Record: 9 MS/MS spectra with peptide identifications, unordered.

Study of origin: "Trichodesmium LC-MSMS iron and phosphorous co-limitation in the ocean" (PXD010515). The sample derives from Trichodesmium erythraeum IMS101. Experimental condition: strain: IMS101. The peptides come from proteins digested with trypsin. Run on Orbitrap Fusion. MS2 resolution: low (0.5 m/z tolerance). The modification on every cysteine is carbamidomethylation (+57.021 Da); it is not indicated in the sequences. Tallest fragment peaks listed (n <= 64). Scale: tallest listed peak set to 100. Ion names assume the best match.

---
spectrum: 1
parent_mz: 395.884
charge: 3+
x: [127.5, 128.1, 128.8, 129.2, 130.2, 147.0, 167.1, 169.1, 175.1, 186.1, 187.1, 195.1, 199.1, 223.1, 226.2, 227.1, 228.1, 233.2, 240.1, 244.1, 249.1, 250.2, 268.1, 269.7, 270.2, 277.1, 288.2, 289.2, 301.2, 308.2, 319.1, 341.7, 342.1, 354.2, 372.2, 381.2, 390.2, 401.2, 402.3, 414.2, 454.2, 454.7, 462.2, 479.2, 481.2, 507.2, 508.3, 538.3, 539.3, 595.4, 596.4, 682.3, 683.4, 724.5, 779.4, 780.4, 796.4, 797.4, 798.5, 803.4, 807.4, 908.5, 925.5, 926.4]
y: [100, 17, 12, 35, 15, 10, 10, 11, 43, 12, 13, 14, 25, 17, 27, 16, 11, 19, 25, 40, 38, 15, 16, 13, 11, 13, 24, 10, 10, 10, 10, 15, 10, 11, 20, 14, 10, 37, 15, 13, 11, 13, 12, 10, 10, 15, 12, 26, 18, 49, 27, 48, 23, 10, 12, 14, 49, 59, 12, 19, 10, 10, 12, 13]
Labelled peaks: y1 = 175.1, y2 = 288.2, y3 = 401.2, y4 = 538.3, y4^2 = 269.7, y5 = 595.4, y6 = 682.3, y6^2 = 341.7, y7 = 796.4, y8 = 925.5, y7-17 = 779.4, a2 = 233.2, y6 13C = 683.4
Best match: IFENSGHLIR
ID confidence: confident
Competing matches: none
Intensity explained: 29% | Backbone bonds with an ion: 8 of 9 | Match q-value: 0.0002

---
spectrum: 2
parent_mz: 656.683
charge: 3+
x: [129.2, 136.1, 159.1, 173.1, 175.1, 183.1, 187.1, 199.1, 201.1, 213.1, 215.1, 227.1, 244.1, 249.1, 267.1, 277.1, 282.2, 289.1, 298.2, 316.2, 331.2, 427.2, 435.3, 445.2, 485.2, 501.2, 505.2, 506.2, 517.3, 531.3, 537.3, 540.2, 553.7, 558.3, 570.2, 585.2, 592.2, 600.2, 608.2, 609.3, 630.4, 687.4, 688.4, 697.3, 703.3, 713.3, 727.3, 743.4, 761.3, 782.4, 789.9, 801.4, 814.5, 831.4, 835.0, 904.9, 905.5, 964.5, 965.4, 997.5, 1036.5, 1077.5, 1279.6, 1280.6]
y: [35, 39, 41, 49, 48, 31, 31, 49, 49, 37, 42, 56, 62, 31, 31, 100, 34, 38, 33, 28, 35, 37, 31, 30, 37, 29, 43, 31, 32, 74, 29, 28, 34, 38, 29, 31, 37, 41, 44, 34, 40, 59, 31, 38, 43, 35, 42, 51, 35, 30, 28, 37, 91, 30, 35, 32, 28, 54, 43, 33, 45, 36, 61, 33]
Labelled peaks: y2 = 244.1, y4 = 485.2, y5 = 600.2, y6 = 687.4, y7 = 801.4, y8 = 964.5, y9 = 1077.5, y11 = 1279.6, y12^2 = 697.3, y13^2 = 761.3, y14^2 = 835.0, b2 = 201.1, y8-18^3 = 316.2, b2-18 = 183.1, b5-18 = 558.3, a2 = 173.1, imm Y = 136.1, y6 13C = 688.4, y8 13C = 965.4, y11 13C = 1280.6
Best match: ISVFEISDIYNSDKLPK
ID confidence: confident
Competing matches: none
Intensity explained: 32% | Backbone bonds with an ion: 12 of 16 | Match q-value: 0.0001

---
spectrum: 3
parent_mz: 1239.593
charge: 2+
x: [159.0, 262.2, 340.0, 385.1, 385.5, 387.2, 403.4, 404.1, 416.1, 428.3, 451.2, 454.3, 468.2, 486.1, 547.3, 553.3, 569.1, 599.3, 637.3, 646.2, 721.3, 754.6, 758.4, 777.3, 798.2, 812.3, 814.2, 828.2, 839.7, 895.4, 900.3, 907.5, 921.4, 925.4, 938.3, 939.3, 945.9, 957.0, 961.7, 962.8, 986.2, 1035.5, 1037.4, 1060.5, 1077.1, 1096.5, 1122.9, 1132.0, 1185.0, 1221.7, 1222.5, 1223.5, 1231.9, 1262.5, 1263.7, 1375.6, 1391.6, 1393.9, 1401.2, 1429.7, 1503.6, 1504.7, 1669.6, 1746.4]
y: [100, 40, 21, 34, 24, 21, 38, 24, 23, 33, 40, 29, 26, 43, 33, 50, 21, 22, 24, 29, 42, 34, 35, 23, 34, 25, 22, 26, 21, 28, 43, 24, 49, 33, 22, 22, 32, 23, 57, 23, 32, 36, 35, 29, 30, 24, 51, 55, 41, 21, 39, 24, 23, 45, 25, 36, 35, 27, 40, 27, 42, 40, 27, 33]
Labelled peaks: y2 = 262.2, y6 = 721.3, y8 = 921.4, y9 = 1035.5, y11 = 1262.5, y12 = 1391.6, y16^2 = 925.4, y19^2 = 1132.0, b3-18 = 385.1, b7-18 = 812.3, imm W = 159.0, y11 13C = 1263.7
Best match: ESWILSNKEENLNISSEENSR
ID confidence: fairly confident
Competing matches: none
Intensity explained: 25% | Backbone bonds with an ion: 8 of 20 | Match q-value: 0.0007

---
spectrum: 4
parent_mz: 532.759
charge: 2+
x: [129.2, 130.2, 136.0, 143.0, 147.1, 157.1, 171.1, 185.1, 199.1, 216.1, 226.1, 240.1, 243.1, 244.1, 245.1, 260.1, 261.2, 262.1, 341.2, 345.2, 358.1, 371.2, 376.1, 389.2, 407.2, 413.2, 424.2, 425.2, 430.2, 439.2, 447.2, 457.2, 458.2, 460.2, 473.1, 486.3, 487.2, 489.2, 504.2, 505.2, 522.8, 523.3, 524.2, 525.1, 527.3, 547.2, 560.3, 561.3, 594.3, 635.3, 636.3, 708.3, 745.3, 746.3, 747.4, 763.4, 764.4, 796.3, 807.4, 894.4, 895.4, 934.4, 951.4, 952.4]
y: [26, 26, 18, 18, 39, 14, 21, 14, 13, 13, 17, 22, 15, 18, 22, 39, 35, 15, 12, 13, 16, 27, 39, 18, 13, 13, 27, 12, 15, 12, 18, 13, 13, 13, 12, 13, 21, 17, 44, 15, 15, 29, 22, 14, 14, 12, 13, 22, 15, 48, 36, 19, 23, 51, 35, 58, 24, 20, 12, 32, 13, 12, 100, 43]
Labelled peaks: y1 = 147.1, y2 = 260.1, y3 = 389.2, y4 = 504.2, y5 = 635.3, y6 = 763.4, y7 = 894.4, y8 = 951.4, b2 = 171.1, b4 = 430.2, b5 = 561.3, y1-18 = 129.2, y3-18 = 371.2, y4-18 = 486.3, y6-18 = 745.3, y6-17 = 746.3, y8-17 = 934.4, b4-17 = 413.2, a2 = 143.0, y4 13C = 505.2, y6 13C = 764.4, y7 13C = 895.4, y8 13C = 952.4
Best match: LGMQMDELK
ID confidence: confident
Competing matches: none
Intensity explained: 49% | Backbone bonds with an ion: 8 of 8 | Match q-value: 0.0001

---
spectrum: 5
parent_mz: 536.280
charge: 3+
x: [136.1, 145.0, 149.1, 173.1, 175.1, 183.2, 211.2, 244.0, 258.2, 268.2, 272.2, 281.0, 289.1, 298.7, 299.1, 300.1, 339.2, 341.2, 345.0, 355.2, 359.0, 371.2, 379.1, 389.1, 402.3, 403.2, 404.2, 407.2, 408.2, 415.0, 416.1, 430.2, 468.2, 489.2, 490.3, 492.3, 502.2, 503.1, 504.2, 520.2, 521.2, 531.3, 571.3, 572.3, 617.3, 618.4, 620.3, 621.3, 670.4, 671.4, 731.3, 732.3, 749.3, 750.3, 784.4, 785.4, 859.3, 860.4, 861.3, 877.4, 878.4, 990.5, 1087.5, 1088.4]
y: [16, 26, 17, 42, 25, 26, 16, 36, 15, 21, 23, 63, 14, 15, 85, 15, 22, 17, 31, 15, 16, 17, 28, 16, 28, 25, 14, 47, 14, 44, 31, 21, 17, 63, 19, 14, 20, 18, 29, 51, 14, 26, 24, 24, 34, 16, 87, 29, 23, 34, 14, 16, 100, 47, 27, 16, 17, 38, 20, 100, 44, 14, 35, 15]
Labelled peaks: y1 = 175.1, y2 = 289.1, y3 = 402.3, y4 = 489.2, y5 = 620.3, y6 = 749.3, y7 = 877.4, y8 = 990.5, y9 = 1087.5, b2 = 173.1, b3 = 244.0, b4 = 407.2, b5 = 520.2, b6 = 617.3, y6-18 = 731.3, y6-17 = 732.3, y7-18 = 859.3, b4-18 = 389.1, b5-18 = 502.2, a4 = 379.1, a5 = 492.3, a2 or y2^2 = 145.0, b8^2 or y7-18^2 = 430.2, imm Y = 136.1, b4 13C = 408.2, y4 13C = 490.3, b5 13C = 521.2, b6 13C = 618.4, y5 13C = 621.3, y6 13C = 750.3, y7 13C = 878.4, y9 13C = 1088.4
Best match: TAAYIPIQEMSINR
ID confidence: confident
Competing matches: none
Intensity explained: 56% | Backbone bonds with an ion: 12 of 13 | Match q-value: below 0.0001

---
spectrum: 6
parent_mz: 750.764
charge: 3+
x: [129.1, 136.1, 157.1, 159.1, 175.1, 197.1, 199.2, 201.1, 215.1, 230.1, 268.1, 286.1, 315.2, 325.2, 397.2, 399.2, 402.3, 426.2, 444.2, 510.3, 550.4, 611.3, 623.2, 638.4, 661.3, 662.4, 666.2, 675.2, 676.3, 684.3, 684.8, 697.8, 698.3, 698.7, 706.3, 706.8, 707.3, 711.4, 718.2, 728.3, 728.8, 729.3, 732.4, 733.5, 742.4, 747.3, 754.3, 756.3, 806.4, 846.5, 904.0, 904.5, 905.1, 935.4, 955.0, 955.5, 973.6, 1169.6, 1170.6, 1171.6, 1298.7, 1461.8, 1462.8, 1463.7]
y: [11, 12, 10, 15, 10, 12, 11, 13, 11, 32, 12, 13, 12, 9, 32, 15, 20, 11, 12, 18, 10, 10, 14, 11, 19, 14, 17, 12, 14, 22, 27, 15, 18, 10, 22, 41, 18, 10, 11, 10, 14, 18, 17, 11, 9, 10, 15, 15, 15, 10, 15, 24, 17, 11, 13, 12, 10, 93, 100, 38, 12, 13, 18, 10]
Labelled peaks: y1 = 175.1, y3 = 402.3, y6 = 661.3, y7 = 732.4, y9 = 973.6, y11 = 1169.6, y13^2 = 706.3, y15^2 = 806.4, y17^2 = 904.5, y18^2 = 955.0, y20^3 = 698.3, b2 = 159.1, b3 = 230.1, b5 = 444.2, b8 = 711.4, y1-18 = 157.1, y9-18 = 955.5, y16-18^2 = 846.5, b4-18 = 325.2, b5-18 = 426.2, b10-18 = 935.4, a4 = 315.2
Best match: TGAITPVAELKPVQLAGTTVQR
ID confidence: confident
Competing matches: none
Intensity explained: 36% | Backbone bonds with an ion: 13 of 21 | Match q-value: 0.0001

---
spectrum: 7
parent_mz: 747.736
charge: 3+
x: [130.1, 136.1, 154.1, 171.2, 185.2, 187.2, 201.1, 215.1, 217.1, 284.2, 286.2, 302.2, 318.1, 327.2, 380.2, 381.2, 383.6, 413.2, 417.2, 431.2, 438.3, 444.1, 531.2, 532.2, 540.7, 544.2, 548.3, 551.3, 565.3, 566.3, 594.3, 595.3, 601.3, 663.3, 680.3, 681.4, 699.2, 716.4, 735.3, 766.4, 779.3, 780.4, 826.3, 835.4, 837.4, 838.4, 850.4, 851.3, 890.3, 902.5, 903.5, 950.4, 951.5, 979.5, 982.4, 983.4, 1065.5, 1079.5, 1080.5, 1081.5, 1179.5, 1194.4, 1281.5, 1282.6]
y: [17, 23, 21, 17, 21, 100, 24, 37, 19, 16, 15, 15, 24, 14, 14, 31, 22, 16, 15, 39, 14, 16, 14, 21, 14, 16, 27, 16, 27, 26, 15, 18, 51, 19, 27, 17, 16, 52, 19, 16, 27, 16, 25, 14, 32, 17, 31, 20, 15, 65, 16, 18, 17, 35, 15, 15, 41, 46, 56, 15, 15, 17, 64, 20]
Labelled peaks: y5 = 548.3, y6 = 663.3, y7 = 826.3, y9 = 982.4, y10 = 1079.5, y10^2 = 540.7, b7 = 766.4, b8 = 837.4, b9 = 950.4, y1-17 = 130.1, y2-17 = 201.1, b5-18 = 594.3, b5-17 = 595.3, a3 = 327.2, y5-17 or y10-18^2 = 531.2, imm Y = 136.1, b8 13C = 838.4
Best match: QILEQPGALVLPGVYDCIGAK
ID confidence: fairly confident
Competing matches: none
Intensity explained: 22% | Backbone bonds with an ion: 8 of 20 | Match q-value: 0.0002

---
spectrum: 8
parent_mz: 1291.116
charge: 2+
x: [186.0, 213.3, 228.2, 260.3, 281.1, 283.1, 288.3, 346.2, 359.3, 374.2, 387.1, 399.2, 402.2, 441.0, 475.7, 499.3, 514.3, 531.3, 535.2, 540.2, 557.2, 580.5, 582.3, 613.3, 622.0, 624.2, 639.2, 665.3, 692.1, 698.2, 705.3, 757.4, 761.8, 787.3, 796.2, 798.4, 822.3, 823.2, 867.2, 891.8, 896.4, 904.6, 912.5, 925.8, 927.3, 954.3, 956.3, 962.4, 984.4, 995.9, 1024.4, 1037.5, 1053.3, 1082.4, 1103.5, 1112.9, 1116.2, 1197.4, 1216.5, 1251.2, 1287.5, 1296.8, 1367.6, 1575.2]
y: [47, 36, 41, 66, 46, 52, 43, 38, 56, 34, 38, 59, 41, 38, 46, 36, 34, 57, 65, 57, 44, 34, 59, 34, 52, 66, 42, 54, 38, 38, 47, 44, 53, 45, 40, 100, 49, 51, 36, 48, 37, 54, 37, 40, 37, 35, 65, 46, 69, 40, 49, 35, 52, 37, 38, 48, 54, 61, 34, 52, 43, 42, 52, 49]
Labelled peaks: y2 = 260.3, y3 = 359.3, y7 = 757.4, y12 = 1296.8, y13 = 1367.6, b2 = 186.0, b4-18 = 402.2, b8-18 = 896.4
Best match: GQFSMEFSHYAPCPANVAEVVIK
ID confidence: fairly confident
Competing matches: none
Intensity explained: 13% | Backbone bonds with an ion: 6 of 22 | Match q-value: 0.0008

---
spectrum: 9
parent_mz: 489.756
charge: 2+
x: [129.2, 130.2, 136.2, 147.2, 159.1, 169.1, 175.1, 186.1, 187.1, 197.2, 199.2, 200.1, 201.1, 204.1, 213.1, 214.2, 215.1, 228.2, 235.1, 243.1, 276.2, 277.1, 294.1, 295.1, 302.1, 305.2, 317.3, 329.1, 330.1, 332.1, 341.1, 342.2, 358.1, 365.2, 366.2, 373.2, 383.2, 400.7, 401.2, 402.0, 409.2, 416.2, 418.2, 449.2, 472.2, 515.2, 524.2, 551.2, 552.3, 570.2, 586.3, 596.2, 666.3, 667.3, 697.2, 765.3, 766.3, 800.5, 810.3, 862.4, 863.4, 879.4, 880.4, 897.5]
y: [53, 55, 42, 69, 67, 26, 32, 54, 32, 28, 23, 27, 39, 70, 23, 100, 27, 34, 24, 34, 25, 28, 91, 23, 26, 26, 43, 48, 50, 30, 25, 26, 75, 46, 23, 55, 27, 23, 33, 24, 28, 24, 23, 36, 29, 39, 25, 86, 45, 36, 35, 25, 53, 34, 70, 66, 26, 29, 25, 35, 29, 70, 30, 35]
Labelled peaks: y1 = 147.2, y2 = 294.1, y3 = 365.2, y4 = 551.2, y5 = 666.3, y6 = 765.3, y6^2 = 383.2, y7 = 879.4, b2 = 214.2, y2-17 = 277.1, b2-17 = 197.2, b5-18 = 596.2, a2 = 186.1, y4^2 or y2-18 = 276.2, imm W = 159.1, y6 13C = 766.3, y7 13C = 880.4
Best match: VNVDWAFK
ID confidence: confident
Competing matches: none
Intensity explained: 35% | Backbone bonds with an ion: 7 of 7 | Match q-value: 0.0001